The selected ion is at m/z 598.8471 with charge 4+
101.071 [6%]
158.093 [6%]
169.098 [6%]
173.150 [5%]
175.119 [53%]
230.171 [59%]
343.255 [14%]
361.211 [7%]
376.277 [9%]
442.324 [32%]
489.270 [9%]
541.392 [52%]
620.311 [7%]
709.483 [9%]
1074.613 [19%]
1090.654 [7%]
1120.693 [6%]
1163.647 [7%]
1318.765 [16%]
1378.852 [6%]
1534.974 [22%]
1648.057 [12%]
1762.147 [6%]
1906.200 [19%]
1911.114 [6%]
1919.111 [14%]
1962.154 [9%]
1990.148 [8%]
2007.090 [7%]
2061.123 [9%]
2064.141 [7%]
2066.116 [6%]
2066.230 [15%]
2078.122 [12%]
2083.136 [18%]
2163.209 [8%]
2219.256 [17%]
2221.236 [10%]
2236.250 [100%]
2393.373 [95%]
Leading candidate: [+229.1629]-MQMLK[+229.1629]LDK[+229.1629]ENALDR
Reliability: moderate, 80%
Close rivals: [+229.1629]-MQMLK[+229.1629]LDK[+229.1629]ENAIDR (very weak, 20%)
Neutral mass: 2391.359 Da
Labelled peaks for the leading candidate:
101.071 [6%] [imm Q]
158.093 [6%] [y(1)-NH3]
169.098 [6%] [?]
173.150 [5%] [?]
175.119 [53%] [y(1)]
230.171 [59%] [tag ion]
343.255 [14%] [?]
361.211 [7%] [b(1)]
376.277 [9%] [?]
442.324 [32%] [?]
489.270 [9%] [b(2)]
541.392 [52%] [?]
620.311 [7%] [b(3)]
709.483 [9%] [?]
1074.613 [19%] [y(7)]
1090.654 [7%] [b(5)]
1120.693 [6%] [?]
1163.647 [7%] [?]
1318.765 [16%] [b(7)]
1378.852 [6%] [?]
1534.974 [22%] [?]
1648.057 [12%] [?]
1762.147 [6%] [?]
1906.200 [19%] [?]
1911.114 [6%] [?]
1919.111 [14%] [b(10)]
1962.154 [9%] [a(11)]
1990.148 [8%] [b(11)]
2007.090 [7%] [?]
2061.123 [9%] [?]
2064.141 [7%] [?]
2066.116 [6%] [?]
2066.230 [15%] [?]
2078.122 [12%] [?]
2083.136 [18%] [?]
2163.209 [8%] [?]
2219.256 [17%] [?]
2221.236 [10%] [?]
2236.250 [100%] [?]
2393.373 [95%] [?]

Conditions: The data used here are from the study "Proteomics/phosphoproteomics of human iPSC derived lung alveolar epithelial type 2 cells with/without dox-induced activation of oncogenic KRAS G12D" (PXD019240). The sample was prepared from Homo sapiens. Sample conditions: strain: iPSC line with NKX2-1 GFP and SFTPC tdTomato reporters; material: iPSC-derived alveolar epithelial type 2 cells; genotype: doxycycline-inducible KRAS G12D in AAVS1; extract: whole proteome; tmt mix: doxycycline vs vehicle. Enzymatic digestion was performed using trypsin. Measurements were performed with Q Exactive HF-X as the instrument. Multiply charged fragments may be listed at their singly charged m/z, since the data were charge-deconvoluted.